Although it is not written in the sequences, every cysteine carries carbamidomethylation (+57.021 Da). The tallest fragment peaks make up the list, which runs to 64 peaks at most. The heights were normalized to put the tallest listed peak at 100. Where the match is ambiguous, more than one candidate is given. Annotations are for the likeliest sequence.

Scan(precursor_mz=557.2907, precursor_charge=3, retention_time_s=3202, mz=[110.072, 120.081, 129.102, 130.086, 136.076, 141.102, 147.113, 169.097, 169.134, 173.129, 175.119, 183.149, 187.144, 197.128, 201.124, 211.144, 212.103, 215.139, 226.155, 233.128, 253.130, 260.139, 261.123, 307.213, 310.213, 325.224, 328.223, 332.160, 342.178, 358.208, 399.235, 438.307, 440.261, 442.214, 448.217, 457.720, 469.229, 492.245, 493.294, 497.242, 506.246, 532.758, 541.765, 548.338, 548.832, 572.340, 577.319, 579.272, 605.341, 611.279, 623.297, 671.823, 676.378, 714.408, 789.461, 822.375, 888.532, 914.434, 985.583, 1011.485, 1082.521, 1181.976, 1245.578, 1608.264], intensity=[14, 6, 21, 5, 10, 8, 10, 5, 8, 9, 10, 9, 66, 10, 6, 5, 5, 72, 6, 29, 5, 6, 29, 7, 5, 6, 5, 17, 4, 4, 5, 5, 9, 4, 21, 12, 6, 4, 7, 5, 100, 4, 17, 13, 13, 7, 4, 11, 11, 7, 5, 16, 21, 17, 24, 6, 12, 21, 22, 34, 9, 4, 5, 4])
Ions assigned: 506.246 y9²⁺ | 215.139 b2 | 187.144 a2 | 1011.485 y9 | 261.123 PY internal | 233.128 PY-CO internal | 914.434 y8 | 448.217 y12³⁺ | 541.765 y10²⁺ | 332.160 PYA internal | 671.823 y12²⁺ | 110.072 Imm-H | 457.720 y8²⁺ | 579.272 y5 | 197.128 b2-H2O | 136.076 Imm-Y | 175.119 y1 | 1082.521 y10 | 183.149 LP-CO internal | 141.102 AP-CO internal | 611.279 PTHSTS internal | 623.297 y11²⁺ | 1245.578 y11 | 211.144 LP internal | 328.223 b3 | 497.242 y9-H2O²⁺ | 169.097 AP internal | 310.213 b3-H2O | 532.758 y10-H2O²⁺ | 492.245 y4
Match: TLLPYAPPTHSTSER
Certainty: very high, 99%
Next best: none in contention
Modified residues: none
Share of listed intensity explained: 65%
Cleavages seen: 9 of 14
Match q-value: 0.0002
Source protein: RNA-binding protein (RRM superfamily) (A0A0F7SJ55)
Species: Phaffia rhodozyma
Neutral mass: 1668.850 Da
Further peaks fit a co-eluting peptide: KPVIAFVPSR, 2+, precursor 557.34. Ions: 226.155 b2 | 325.224 b3 | 438.307 b4 | 605.341 y5 | 676.378 y6 | 789.461 y7 | 888.532 y8 | 985.583 y9

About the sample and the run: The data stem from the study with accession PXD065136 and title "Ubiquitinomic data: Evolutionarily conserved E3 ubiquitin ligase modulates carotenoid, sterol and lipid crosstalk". This one is from Phaffia rhodozyma. Sample details: strain: CBS 6938; material: cells; time: 12 h culture; extract: K-ε-GG ubiquitin remnant peptide enrichment. Protease for the digest: trypsin. For these measurements the instrument was Q Exactive HF-X and fragmentation was done by HCD.